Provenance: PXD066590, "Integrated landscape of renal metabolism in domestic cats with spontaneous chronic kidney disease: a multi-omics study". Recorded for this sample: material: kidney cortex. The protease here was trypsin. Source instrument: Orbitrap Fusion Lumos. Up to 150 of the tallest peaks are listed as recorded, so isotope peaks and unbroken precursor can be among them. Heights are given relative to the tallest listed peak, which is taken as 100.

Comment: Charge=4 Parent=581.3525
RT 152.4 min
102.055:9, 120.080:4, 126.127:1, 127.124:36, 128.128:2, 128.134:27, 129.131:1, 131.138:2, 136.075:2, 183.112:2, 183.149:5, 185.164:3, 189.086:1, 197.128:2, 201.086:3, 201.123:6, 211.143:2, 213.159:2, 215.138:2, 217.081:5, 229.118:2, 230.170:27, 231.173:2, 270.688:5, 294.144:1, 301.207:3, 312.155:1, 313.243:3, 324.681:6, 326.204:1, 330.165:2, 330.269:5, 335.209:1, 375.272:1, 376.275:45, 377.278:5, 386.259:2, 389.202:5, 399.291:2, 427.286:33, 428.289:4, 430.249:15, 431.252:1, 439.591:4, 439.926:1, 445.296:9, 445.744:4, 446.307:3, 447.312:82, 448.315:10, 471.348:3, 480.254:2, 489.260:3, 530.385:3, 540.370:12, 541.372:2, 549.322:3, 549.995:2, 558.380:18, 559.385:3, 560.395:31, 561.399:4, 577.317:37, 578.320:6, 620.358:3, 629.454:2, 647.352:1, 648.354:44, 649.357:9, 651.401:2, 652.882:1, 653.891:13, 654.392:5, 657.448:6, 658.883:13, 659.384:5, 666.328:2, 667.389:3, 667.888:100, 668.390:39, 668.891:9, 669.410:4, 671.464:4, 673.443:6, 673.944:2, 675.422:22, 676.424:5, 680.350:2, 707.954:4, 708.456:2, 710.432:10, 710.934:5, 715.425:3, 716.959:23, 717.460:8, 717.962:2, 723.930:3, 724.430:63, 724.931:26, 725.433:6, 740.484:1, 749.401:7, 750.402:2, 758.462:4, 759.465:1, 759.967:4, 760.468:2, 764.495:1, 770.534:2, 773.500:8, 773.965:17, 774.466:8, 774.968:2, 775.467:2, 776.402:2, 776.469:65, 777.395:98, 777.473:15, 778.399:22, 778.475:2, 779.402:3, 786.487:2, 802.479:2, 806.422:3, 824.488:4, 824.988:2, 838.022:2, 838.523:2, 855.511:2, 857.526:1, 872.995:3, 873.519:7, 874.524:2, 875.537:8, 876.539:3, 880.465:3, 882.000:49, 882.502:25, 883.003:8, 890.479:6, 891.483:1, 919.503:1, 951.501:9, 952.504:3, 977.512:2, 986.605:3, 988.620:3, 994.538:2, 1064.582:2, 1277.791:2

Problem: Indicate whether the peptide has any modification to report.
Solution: Yes. To report: a TMT 6/10/11-plex tag on the N-terminus, a TMT 6/10/11-plex tag on K8 and a TMT 6/10/11-plex tag on K15.

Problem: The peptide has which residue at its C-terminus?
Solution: Lysine (K).

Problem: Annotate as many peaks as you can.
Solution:
- 376.28: y1
- 447.31: y2
- 560.40: y3
- 675.42: y4
- 776.47: y5
- 875.54: y6
- 988.62: y7
- 673.44: y8^2+
- 716.96: y9^2+
- 773.50: y10^2+
- 838.02: y11^2+
- 301.21: b1
- 430.25: b2
- 577.32: b3
- 648.35: b4
- 777.40: b5
- 890.48: b6
- 977.51: b7
- 667.89: b8^2+
- 724.43: b9^2+
- 773.97: b10^2+
- 824.49: b11^2+
- 882.00: b12^2+
- 758.46: y5-18
- 857.53: y6-18
- 707.95: y9-18^2+
- 764.50: y10-18^2+
- 658.88: b8-18^2+
- 715.43: b9-18^2+
- 873.00: b12-18^2+
- 549.32: a3
- 620.36: a4
- 749.40: a5
- 183.11: int. IS-18
- 185.16: int. LV-28
- 189.09: int. TD-28
- 201.09: int. AE
- 201.12: int. IS
- 213.16: int. LV
- 217.08: int. TD
- 229.12: int. DL
- 312.16: int. EIS-18
- 330.17: int. EIS
- 427.29: int. SK[TMT6plex]-18
- 445.30: int. SK[TMT6plex]
- 471.35: int. K[TMT6plex]L
- 540.37: int. ISK[TMT6plex]-18
- 558.38: int. ISK[TMT6plex]
- 657.45: int. SK[TMT6plex]LV
- 671.46: int. ISK[TMT6plex]L
- 102.06: imm(E)
- 120.08: imm(F)
- 230.17: intact tag
- 126.13: tag reporter
- 127.12: tag reporter
- 128.13: tag reporter
- 128.13: tag reporter
- 129.13: tag reporter
- 131.14: tag reporter
- 231.17: intact tag iso1
- 377.28: y1 iso1
- 428.29: int. SK[TMT6plex]-18 iso1
- 431.25: b2 iso1
- 448.32: y2 iso1
- 541.37: int. ISK[TMT6plex]-18 iso1
- 559.39: int. ISK[TMT6plex] iso1
- 561.40: y3 iso1
- 578.32: b3 iso1
- 649.36: b4 iso1
- 659.38: b8-18^2+ iso1
- 668.39: b8^2+ iso1
- 668.89: b8^2+ iso2
- 673.94: y8^2+ iso1
- 676.42: y4 iso1
- 708.46: y9-18^2+ iso1
- 717.46: y9^2+ iso1
- 717.96: y9^2+ iso2
- 724.93: b9^2+ iso1
- 725.43: b9^2+ iso2
- 750.40: a5 iso1
- 759.47: y5-18 iso1
- 774.47: b10^2+ iso1
- 774.97: b10^2+ iso2
- 775.47: b10^2+ iso3
- 777.47: y5 iso1
- 778.40: b5 iso1
- 778.48: y5 iso2
- 779.40: b5 iso2
- 824.99: b11^2+ iso1
- 838.52: y11^2+ iso1
- 876.54: y6 iso1
- 882.50: b12^2+ iso1
- 883.00: b12^2+ iso2
- 891.48: b6 iso1

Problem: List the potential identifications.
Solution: [TMT6plex]-AEFAEISK[TMT6plex]LVTDLAK[TMT6plex], probability 0.99

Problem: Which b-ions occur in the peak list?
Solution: b1, b2, b3, b4, b5, b6, b7, b8, b9, b10, b11 and b12.

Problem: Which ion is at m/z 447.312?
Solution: You are looking at y2 at m/z 447.312, which corresponds to the last 2 residues (AK), charge 1+.

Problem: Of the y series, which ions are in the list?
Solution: y1, y2, y3, y4, y5, y6, y7, y8, y9, y10 and y11.